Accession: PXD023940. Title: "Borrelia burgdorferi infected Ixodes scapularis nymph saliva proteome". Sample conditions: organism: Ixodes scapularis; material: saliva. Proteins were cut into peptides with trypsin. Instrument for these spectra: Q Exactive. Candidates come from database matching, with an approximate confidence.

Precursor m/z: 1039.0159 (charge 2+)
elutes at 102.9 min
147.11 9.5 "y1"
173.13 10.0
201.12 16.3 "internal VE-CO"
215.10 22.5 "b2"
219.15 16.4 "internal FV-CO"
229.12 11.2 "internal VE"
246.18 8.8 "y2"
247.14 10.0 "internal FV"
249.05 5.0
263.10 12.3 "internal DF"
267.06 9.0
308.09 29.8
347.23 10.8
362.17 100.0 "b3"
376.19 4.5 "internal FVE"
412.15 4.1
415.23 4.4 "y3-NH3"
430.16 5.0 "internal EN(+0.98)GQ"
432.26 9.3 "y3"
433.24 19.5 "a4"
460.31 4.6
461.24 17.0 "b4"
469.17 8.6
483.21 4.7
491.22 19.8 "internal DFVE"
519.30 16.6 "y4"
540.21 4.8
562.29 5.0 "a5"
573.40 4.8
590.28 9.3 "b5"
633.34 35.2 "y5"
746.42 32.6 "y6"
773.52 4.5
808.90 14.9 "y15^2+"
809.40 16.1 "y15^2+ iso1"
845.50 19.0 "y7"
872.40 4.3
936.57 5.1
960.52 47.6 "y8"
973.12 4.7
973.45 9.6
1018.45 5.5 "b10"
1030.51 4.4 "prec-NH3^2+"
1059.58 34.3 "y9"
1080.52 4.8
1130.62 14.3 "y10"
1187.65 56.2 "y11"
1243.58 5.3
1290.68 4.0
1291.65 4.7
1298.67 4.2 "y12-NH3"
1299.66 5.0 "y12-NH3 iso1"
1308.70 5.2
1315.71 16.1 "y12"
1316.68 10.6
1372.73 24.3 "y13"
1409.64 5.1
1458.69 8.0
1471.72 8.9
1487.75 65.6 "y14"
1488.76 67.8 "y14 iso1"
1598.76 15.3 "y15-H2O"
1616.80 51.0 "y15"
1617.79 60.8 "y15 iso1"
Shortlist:
1) VDFVEN(+0.98)GQGAVDVINSWVK (prob. 99%)
Modifications: deamidation on N6
Formula: C93H141N23O31
Calculated mass: 2076.0164 Da
Cleavages seen: 17 of 18
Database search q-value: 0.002
Order taken from the database: V1-D2